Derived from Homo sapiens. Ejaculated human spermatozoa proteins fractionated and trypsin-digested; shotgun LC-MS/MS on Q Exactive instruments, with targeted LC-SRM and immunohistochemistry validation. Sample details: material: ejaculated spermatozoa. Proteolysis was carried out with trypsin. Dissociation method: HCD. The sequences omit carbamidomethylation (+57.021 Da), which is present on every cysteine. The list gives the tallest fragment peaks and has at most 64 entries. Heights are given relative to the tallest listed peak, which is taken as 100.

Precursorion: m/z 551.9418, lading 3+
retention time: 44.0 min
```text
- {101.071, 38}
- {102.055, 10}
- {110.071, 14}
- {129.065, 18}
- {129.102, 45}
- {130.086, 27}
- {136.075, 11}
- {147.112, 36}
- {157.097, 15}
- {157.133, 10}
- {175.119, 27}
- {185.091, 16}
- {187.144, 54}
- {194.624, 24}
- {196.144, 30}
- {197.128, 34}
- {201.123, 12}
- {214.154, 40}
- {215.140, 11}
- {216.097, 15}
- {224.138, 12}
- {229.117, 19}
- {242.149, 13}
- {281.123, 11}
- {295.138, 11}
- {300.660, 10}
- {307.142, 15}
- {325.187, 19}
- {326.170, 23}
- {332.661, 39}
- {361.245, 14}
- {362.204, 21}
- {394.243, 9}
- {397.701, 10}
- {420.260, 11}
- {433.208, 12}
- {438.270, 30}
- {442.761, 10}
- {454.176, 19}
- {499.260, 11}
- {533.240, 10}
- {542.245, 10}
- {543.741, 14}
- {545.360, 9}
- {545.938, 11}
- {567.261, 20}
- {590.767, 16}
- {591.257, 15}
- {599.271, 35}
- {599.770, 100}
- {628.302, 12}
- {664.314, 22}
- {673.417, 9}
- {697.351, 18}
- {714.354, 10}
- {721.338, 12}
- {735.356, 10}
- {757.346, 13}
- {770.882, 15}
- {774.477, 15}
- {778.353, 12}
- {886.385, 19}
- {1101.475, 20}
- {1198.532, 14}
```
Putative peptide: QITIPSQEQ[+0.9840]EHSQK, high
PTMs: deamidation on Q9; Elemental formula: C69H112N20O27; Mass error: +1.8 ppm; Order not fixed by the main ion series: Q1-I2, T3-I4, S6-Q7, S12-Q13
Ions assigned:
101.071,a1
102.055,imm E
110.071,imm H
129.102,y1-18
130.086,y1-17
147.112,y1
157.097,internal-PS-28
185.091,internal-PS
187.144,internal-IT-28
197.128,internal-IT-18
214.154,a2
215.140,internal-IT
216.097,internal-SQ
224.138,b2-18
242.149,b2
325.187,b3-18
326.170,b3-17
362.204,y3
438.270,b4-18
499.260,y4
545.938,precursor-18^3+
590.767,y10-18^2+
591.257,y10-17^2+
599.770,y10^2+
628.302,y5
757.346,y6
886.385,y7
1101.475,y9
1198.532,y10